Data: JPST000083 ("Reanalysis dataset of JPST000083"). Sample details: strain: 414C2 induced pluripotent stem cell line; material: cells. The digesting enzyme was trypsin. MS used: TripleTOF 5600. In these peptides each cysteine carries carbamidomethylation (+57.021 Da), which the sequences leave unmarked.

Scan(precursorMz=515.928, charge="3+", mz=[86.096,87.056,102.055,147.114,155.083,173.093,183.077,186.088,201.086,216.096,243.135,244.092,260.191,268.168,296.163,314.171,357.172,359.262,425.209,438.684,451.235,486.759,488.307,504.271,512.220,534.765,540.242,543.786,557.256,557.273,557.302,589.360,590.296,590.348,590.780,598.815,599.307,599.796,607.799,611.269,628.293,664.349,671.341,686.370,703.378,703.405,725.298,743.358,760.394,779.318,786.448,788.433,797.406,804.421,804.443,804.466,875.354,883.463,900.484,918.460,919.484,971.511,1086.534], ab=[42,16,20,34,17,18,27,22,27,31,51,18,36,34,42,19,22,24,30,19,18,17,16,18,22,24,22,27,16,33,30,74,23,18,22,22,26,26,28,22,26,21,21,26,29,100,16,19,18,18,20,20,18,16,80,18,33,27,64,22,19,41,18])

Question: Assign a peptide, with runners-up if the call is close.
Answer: EALENANTNTEVLK
Match probability: 99%
Not ruled out: none

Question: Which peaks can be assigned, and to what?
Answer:
703.41,y6
804.44,y7
589.36,y5
900.48,y8-H2O
243.14,internal LE
86.10,L/I immonium
296.16,b3-H2O
971.51,y9-H2O
147.11,y1
216.10,internal NT
425.21,b4-H2O
607.80,y11-H2O++
183.08,b2-H2O
201.09,b2
686.37,y6-NH3
628.29,b6
359.26,y3
186.09,internal NA
611.27,b6-NH3
664.35,y12-H2O++
786.45,y7-H2O
102.06,a1
314.17,b3
451.24,y8-NH3++
173.09,a2
244.09,internal EN
1086.53,y10-NH3
486.76,y9-NH3++
488.31,y4
557.26,b5
725.30,b7-NH3
87.06,N immonium

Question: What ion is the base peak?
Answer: You are looking at y6 at m/z 703.405, which corresponds to the last 6 residues (NTEVLK), charge 1+.